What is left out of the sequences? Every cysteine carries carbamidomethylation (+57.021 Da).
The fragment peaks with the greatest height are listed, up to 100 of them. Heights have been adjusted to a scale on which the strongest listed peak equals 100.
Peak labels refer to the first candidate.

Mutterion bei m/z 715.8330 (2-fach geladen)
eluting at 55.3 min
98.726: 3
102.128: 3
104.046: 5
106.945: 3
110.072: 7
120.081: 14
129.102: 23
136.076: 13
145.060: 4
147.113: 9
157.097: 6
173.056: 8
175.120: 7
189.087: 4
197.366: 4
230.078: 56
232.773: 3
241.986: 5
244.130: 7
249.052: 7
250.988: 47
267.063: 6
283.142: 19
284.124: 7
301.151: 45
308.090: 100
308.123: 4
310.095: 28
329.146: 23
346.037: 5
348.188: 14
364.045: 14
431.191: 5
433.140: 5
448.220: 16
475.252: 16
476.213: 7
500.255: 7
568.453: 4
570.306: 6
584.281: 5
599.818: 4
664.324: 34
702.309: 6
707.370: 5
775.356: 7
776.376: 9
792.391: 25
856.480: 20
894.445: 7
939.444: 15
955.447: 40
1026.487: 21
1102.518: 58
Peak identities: y1 (147.11), y4 (348.19), y7 (664.32), y8 (792.39), y9 (955.45), y10 (1102.52), b2 (173.06), b3 (230.08), b4 (329.15), b5 (476.21), y1-H2O (129.10), y3-NH3 (244.13), y8-NH3 (775.36), a2 (145.06), a4 (301.15), a5 (448.22), imm F (120.08), imm Y (136.08)
Candidates:
  N[+0.9840]GGVFYQSTQSGGK [98%]
Mods: deamidation on N1 | Error: +2.8 ppm | Intensity explained: 49% | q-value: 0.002 | Source protein: Beat protein, putative (IscW_ISCW006655, B7PNM4)

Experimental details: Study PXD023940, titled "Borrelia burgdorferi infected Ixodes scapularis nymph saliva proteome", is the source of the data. The sample: organism: Ixodes scapularis; material: saliva. Cleaved with trypsin. Analysis was carried out on Q Exactive.